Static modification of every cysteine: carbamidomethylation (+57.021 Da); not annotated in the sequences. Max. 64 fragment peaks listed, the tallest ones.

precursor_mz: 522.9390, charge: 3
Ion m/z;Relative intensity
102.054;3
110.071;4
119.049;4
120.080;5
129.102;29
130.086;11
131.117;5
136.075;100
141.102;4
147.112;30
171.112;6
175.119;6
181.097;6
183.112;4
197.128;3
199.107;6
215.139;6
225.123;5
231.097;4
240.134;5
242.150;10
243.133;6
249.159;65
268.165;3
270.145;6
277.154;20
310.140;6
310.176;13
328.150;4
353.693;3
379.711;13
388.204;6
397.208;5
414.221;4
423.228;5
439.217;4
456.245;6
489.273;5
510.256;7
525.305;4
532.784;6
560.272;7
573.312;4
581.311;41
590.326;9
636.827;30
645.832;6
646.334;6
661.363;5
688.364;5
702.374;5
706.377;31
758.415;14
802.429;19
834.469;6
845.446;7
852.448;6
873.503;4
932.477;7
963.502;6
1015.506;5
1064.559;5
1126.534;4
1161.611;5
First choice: unassigned

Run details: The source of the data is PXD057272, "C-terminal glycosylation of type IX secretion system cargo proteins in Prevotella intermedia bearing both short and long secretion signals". Derived from Prevotella intermedia ATCC 25611 = DSM 20706. Experimental condition: strain: ATCC 25611; medium: brain-heart infusion and tryptic soy broth with hemin, vitamin K and cysteine; time: 24 h growth. The sample was digested using trypsin. What were the spectra measured on? Orbitrap Fusion Lumos.